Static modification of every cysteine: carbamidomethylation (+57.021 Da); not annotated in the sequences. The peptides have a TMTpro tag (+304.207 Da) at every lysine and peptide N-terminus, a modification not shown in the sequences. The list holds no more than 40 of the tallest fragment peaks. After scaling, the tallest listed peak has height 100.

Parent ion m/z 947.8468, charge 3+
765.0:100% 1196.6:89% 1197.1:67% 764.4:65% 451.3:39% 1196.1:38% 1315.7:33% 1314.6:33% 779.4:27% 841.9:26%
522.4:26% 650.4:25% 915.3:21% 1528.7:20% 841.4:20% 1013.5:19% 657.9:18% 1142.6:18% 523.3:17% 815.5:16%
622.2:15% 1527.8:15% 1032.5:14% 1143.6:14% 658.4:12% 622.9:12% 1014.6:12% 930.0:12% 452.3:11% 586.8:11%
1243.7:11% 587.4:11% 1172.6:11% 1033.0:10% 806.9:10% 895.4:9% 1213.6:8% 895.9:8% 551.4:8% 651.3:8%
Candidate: FAPPAELAAAANVTAEAYEQAK - 99%
Modified residues: only the fixed ones; Elemental formula: C116[13C]14H203N27[15N]4O39; Precursor mass error: -0.7 ppm; Matched intensity: 51%; Cleavages seen: 11 of 21; Source protein: Acetyl-coenzyme A synthetase (acsA, A0A291QD06); Position in protein: 16-37; Measured neutral mass: 2840.519 Da; Order not fixed by the main ion series: F1-A8, A11-V13, A17-Y18
Matched peaks: y1 (451.3), y2 (522.4), b8++ (551.4), y3 (650.4), y3 M+1 (651.3), b11++ or y9++ (657.9), y11++ or b13++ (764.4), y4 (779.4), b15-H2O++ (841.4), b16++ (915.3), y6 (1013.5), y6 M+1 (1014.6), b18++ (1032.5), y7 (1142.6), y7 M+1 (1143.6), b9 (1172.6), b21++ or y21++ (1196.1), y8 (1213.6), b10 (1243.7), y9 (1314.6), y9 M+1 (1315.7), y11 or b13 (1527.8)

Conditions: The sample analysed here came from Streptomyces formicae. Sample details: material: whole-cell biomass; medium: SFM agar; time: 5 days growth. Digestion: trypsin. The fragmentation method was CID, and the measurements were made on Orbitrap Eclipse. The fragment scans are low resolution (about ±0.5 m/z).